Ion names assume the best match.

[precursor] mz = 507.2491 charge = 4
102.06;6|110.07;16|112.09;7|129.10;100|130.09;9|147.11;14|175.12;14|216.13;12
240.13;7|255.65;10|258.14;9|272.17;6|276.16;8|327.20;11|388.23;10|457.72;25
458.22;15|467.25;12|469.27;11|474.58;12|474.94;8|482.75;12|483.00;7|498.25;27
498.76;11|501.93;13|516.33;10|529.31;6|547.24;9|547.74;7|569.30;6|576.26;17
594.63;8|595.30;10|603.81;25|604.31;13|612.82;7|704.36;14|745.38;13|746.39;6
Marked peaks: no ion series assigned
What it could be: unassigned
Measured neutral mass: 2024.967 Da

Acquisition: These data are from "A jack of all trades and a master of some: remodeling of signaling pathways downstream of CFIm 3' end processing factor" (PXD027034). The sample was taken from Homo sapiens. The sample: material: cultured cells (cell line). Mass spectrometer: Q Exactive HF. Expect fragment mass errors of up to 0.5 m/z.